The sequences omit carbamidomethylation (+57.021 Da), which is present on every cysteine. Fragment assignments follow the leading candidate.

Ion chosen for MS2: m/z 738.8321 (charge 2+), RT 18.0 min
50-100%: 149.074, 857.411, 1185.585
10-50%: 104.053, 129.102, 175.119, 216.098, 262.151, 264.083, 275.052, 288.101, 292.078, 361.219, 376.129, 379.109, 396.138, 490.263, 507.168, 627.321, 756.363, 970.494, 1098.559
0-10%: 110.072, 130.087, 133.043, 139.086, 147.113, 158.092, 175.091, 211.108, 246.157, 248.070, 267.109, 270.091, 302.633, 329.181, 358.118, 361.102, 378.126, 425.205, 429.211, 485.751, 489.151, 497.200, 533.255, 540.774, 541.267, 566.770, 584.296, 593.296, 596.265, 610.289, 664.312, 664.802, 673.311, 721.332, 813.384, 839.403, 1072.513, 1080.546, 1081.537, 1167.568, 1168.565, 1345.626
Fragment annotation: 175.12 (y1 +R), 262.15 (y2 +S), 361.22 (y3 +V), 490.26 (y4 +E), 627.32 (y5 +H), 756.36 (y6 +E), 857.41 (y7 +T), 429.21 (y7²⁺), 970.49 (y8 +I), 485.75 (y8²⁺), 1098.56 (y9 +Q), 1185.59 (y10 +S), 593.30 (y10²⁺), 1345.63 (y11 +C), 673.31 (y11²⁺), 292.08 (b2 +MC), 379.11 (b3 +S), 507.17 (b4 +Q), 158.09 (y1-NH3), 610.29 (y5-NH3), 839.40 (y7-H2O), 1080.55 (y9-H2O), 540.77 (y9-H2O²⁺), 541.27 (y9-NH3²⁺), 1167.57 (y10-H2O), 1168.57 (y10-NH3), 584.30 (y10-H2O²⁺), 664.31 (y11-H2O²⁺), 664.80 (y11-NH3²⁺), 361.10 (b3-H2O), 264.08 (a2), 216.10 (internal-SQ), 248.07 (internal-CS), 267.11 (internal-EH), 329.18 (internal-SQI), 358.12 (internal-CSQ-H2O), 376.13 (internal-CSQ), 497.20 (internal-TEHE), 104.05 (imm. M), 110.07 (imm. H), 133.04 (imm. C(cam))
Likeliest peptide: MCSQITEHEVSR, 0.99
Modified residues: only the fixed ones
Molecular formula: C58H97N19O22S2
Calculated monoisotopic mass: 1475.6497 Da
Error: -0.0 ppm
Matched intensity: 75%
Backbone bonds with an ion: 11 of 11
Source protein: Mitochondrial-processing peptidase subunit beta (EmuJ_000113700, A0A087VZ00)
Protein positions: 370-381
Observed mass: 1475.650 Da

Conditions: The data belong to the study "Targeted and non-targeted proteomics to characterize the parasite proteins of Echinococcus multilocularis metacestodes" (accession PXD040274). Organism: Echinococcus multilocularis. Sample conditions: material: metacestode vesicle tissue; method: nanoLC C18, Q Exactive, data-dependent label-free. The proteins underwent trypsin digestion. The method of fragmentation was HCD.